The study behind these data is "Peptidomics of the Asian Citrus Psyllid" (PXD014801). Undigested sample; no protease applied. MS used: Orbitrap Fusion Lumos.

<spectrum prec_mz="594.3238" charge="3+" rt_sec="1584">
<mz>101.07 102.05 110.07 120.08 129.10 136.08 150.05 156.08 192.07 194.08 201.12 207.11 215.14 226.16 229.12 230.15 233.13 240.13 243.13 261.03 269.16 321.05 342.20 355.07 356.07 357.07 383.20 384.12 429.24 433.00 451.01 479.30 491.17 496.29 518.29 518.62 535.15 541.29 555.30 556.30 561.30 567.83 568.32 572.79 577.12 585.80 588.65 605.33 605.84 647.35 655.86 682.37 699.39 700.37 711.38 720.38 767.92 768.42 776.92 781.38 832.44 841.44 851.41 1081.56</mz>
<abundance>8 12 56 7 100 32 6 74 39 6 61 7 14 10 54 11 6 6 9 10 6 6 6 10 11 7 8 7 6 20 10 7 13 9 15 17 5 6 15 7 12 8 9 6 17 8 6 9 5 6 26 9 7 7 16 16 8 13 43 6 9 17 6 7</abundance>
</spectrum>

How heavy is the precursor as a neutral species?
Result 1779.950 Da; calc: (m/z − 1.00728) × 3.

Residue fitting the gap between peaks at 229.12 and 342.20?
The interval measures 113.08 and matches leucine or isoleucine (L/I), residue mass 113.08.

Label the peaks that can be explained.
* 101.07 = immonium Q
* 102.05 = immonium E
* 110.07 = immonium H
* 156.08 = y1
* 201.12 = a2
* 215.14 = int EL-CO
* 229.12 = b2
* 230.15 = int TK
* 240.13 = y4-NH3^2
* 243.13 = int EL
* 269.16 = y2
* 342.20 = b3
* 383.20 = y3
* 496.29 = y4
* 518.29 = y13^3
* 518.62 = y13^3 iso1
* 541.29 = y9^2
* 561.30 = y14^3
* 588.65 = parent-NH3^3
* 605.33 = y10^2
* 647.35 = y11-NH3^2
* 655.86 = y11^2
* 711.38 = y12-H2O^2
* 720.38 = y12^2
* 767.92 = y13-H2O^2
* 768.42 = y13-H2O^2 iso1
* 776.92 = y13^2
* 832.44 = y14-H2O^2
* 841.44 = y14^2
* 1081.56 = y9

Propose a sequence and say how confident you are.
VELETKNNQTKLNLH
Confidence: 99%